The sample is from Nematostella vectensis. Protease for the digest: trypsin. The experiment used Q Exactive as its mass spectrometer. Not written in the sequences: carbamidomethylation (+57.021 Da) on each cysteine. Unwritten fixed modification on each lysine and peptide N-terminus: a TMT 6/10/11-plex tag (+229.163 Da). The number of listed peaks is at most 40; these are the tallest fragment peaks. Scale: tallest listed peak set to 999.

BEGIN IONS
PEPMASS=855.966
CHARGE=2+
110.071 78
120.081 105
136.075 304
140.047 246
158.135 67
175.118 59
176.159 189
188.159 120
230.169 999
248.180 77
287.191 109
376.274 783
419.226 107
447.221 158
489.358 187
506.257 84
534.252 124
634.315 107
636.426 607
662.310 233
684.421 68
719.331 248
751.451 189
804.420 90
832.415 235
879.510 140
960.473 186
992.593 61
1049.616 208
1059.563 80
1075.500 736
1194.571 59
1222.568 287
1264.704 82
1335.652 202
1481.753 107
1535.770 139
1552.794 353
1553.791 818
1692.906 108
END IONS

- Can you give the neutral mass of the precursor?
  In daltons, 1709.917, from (m/z − 1.00728) × 2.

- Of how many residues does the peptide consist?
  The peptide is 11 residues long.

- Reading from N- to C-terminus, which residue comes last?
  Lysine, symbol K.

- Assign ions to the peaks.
  376.274 is y1; 489.358 is y2; 636.426 is y3; 751.451 is y4; 879.510 is y5; 992.593 is y6; 1049.616 is y7; 1264.704 is y9; 287.191 is b1; 447.221 is b2; 534.252 is b3; 662.310 is b4; 719.331 is b5; 832.415 is b6; 960.473 is b7; 1075.500 is b8; 1222.568 is b9; 1335.652 is b10; 419.226 is a2; 506.257 is a3; 634.315 is a4; 804.420 is a6; 1194.571 is a9; 120.081 is imm F; 230.169 is cleaved tag

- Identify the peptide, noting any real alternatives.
  GCSQGLQDFIK - almost certain, 99%

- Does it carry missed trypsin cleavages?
  None were missed.